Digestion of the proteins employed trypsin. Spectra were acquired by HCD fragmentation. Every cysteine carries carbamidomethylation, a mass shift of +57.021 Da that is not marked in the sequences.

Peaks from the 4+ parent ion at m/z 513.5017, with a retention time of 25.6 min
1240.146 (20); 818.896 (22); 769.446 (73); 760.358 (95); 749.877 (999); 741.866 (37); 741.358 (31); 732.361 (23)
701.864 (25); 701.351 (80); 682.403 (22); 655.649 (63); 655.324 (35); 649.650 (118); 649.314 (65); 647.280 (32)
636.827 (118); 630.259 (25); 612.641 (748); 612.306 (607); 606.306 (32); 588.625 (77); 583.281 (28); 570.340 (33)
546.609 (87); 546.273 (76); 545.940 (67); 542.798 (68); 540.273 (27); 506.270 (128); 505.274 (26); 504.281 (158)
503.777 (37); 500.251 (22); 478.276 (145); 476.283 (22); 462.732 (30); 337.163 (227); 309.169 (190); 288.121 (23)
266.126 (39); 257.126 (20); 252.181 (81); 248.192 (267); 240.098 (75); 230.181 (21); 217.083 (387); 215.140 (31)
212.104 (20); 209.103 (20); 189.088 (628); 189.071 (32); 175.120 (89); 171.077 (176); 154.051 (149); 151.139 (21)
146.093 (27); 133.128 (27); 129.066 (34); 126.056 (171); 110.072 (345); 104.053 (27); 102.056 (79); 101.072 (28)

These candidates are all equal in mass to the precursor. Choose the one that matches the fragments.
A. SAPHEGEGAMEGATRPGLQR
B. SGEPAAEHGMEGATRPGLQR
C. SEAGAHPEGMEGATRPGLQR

Result: C, SEAGAHPEGMEGATRPGLQR.

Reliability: 99%
Annotation:
- y(1), 175.120
- y(5), 570.340
- y(9)^2, 478.276
- y(10)^2, 542.798
- y(12)^2, 636.827
- y(13)^2, 701.351
- y(14)^2, 749.877
- y(14)^3, 500.251
- y(15)^3, 545.940
- y(17)^3, 588.625
- y(18)^3, 612.306
- y(19)^3, 655.324
- b(2), 217.083
- b(3), 288.121
- y(14)-NH3^2, 741.358
- a(2), 189.088
- int(AG), 129.066
- int(GM), 189.071
- int(AH), 209.103
- int(GAH), 266.126
- int(AGAH), 337.163
- imm. Q, 101.072
- imm. E, 102.056
- imm. M, 104.053
- imm. H, 110.072
- y(15)^3 M+1, 546.273
- y(15)^3 M+2, 546.609
- y(18)^3 M+1, 612.641
- y(14)-NH3^2 M+1, 741.866